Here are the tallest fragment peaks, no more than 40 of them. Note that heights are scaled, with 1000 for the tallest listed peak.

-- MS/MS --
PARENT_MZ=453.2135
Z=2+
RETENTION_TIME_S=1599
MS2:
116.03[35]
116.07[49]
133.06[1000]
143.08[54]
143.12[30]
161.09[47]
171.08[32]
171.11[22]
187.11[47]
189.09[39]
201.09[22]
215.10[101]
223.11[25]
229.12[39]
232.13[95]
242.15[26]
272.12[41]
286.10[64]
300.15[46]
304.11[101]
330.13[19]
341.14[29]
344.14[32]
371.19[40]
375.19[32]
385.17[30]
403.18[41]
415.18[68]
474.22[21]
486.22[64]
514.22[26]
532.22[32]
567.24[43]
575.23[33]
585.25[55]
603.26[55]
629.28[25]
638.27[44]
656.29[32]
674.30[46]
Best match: STDVEAAVN
Confidence in the match: 0.99
Elemental formula: C36H60N10O17
Calculated mass: 904.4138 Da
Bonds covered: 7 of 8
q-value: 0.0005
Protein: Ferritin light chain (FTL, P02792)
Measured neutral mass: 904.412 Da
Specificity: one end was not made by the enzyme
Residues whose order the peaks leave open: S1-T2
Identified fragments: 133.06 [y1]; 304.11 [b3]; 215.10 [y2-NH3]; 232.13 [y2]; 415.18 [int DVEA]; 286.10 [b3-H2O]; 486.22 [y5-NH3]; 585.25 [b6-H2O]; 603.26 [b6]; 143.08 [int AA]; 161.09 [a2]; 674.30 [b7]; 300.15 [int VEA]; 272.12 [int EAA]; 403.18 [b4]; 371.19 [int VEAA]; 229.12 [int VE]; 189.09 [b2]; 116.03 [y1-NH3]; 344.14 [int DVE]; 532.22 [b5]; 375.19 [a4]; 656.29 [b7-H2O]; 171.08 [b2-H2O]; 385.17 [b4-H2O]; 143.12 [int AV-CO]; 514.22 [b5-H2O]; 242.15 [int AAV]; 171.11 [int AV]; 201.09 [int EA]

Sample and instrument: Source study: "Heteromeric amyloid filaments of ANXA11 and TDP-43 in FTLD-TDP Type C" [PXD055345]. The analysed material came from Homo sapiens. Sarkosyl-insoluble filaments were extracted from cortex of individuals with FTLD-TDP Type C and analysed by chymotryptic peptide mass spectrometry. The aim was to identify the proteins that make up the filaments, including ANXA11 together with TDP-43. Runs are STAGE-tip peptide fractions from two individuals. Sample conditions: material: prefrontal cortex, sarkosyl-insoluble filament extract; clinical group: FTLD-TDP type C; extract: sarkosyl-insoluble, chymotrypsin digest; fraction: 1. The proteins were cleaved with chymotrypsin. Mass spectrometer: Q Exactive Plus. Fragmentation method: HCD.